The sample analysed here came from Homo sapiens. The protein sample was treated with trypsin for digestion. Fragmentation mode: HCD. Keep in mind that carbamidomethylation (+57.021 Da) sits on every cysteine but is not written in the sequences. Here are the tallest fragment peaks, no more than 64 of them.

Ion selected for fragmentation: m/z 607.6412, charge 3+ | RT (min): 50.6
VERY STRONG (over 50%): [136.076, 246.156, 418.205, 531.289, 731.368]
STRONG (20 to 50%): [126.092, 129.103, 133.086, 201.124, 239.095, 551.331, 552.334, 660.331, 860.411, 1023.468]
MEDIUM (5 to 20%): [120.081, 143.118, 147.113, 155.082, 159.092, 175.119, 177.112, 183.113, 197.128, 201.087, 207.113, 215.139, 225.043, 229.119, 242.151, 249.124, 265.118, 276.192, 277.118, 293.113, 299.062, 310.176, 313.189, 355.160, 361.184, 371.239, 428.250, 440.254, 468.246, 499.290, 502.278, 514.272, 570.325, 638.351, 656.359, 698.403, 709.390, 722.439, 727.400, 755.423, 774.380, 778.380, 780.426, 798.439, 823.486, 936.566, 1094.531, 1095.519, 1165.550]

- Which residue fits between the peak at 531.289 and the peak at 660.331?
  The observed gap, 129.042, agrees with the residue mass of glutamate (E), 129.043.

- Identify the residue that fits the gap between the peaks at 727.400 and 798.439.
  The observed gap, 71.039, agrees with the residue mass of alanine (A), 71.037.

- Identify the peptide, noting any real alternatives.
  EVSGIK(+42.01)AAYEAELGDAR 85%; (+42.01)-EVSGIKAAYEAELGDAR 15%
The site of the modification is ambiguous.

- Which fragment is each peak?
  - 246.16: y2+
- 136.08: Y immonium
- 418.21: y4+
- 731.37: y7+
- 531.29: y5+
- 660.33: y6+
- 201.12: a2+
- 860.41: y8+
- 1023.47: y9+
- 126.09: K(ac)-NH3 immonium
- 798.44: b8+
- 293.11: internal YE
- 175.12: y1+
- 468.25: b5-H2O+
- 727.40: b7+
- 638.35: b6-H2O+
- 201.09: internal EA
- 780.43: b8-H2O+
- 709.39: b7-H2O+
- 313.19: internal K(+42.01)AA
- 242.15: internal K(+42.01)A
- 355.16: b4-H2O+
- 1165.55: y11+
- 361.18: y3+
- 143.12: K(ac) immonium
- 229.12: b2+
- 428.25: internal SGIK(+42.01)
- 656.36: b6+
- 265.12: internal YE-CO

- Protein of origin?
  Prelamin-A/C (LMNA, P02545), residues 73 to 89.

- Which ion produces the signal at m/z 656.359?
  m/z 656.359 is labelled b6+, which refers to the first 6 residues (EVSGIK), charge 1+.

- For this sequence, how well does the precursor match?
  That is an error of +3.6 ppm, since the calculated m/z is 607.6390.

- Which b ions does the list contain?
  b2, b6, b7 and b8.